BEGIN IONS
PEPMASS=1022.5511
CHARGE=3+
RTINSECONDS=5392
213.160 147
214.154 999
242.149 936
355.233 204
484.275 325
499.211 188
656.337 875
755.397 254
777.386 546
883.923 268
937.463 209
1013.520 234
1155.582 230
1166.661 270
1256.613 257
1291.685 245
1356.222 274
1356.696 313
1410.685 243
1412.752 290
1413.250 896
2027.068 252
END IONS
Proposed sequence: (cam)-LALESTLAAITESLKEGDAVQLVGFGTFK (confidence 35%); or none of these (confidence 65%)
Fragment matches: 213.160 (LV internal); 214.154 (a2); 242.149 (b2); 355.233 (b3); 484.275 (b4); 656.337 (y6); 755.397 (y7); 1013.520 (y19 2+); 1166.661 (y11); 1291.685 (y25 2+); 1356.222 (y26 2+); 1412.752 (y27 2+); 1413.250 (y27 2+ 13C)

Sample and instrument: The sample was digested using trypsin. Instrument: Q Exactive HF, HCD.